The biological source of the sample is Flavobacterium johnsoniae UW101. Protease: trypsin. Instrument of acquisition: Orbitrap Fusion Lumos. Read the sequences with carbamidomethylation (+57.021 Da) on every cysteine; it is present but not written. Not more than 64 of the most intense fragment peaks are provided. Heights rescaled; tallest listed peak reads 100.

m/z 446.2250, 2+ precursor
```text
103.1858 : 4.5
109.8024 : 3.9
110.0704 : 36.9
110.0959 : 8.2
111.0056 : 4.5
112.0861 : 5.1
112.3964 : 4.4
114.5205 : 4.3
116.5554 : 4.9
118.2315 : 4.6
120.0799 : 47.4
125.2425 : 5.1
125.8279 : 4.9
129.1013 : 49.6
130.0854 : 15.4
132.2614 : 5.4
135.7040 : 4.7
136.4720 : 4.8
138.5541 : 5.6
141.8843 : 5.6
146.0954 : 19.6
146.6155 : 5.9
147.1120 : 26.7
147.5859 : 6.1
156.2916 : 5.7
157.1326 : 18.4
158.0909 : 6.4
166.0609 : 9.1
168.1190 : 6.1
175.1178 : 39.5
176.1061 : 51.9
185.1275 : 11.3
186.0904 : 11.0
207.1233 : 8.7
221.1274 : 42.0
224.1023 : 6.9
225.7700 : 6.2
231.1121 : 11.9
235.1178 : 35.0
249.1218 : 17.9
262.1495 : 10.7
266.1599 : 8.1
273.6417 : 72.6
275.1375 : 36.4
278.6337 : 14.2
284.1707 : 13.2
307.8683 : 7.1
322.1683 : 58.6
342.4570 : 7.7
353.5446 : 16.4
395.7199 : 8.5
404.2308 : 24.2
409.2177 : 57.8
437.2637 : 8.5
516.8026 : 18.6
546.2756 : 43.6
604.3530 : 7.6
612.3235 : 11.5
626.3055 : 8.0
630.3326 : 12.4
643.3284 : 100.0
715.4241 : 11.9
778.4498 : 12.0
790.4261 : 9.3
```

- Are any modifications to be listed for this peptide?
  No reportable modification.

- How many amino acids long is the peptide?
  Residues: 7.

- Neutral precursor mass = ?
  890.435 Da; that is (m/z − 1.00728) times 2.

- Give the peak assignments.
  y1	175.1178
y2	262.1495
y3	409.2177
y4	546.2756
y4^2	273.6417
y5	643.3284
y5^2	322.1683
b2	249.1218
y1-17	158.0909
y5-17	626.3055
b2-18	231.1121
a2	221.1274
internal PH-28	207.1233
internal PH	235.1178
imm. H	110.0704
imm. R-17	112.0861
imm. F	120.0799

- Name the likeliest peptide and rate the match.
  FTPHFSR, 98%

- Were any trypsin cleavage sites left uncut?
  No, none.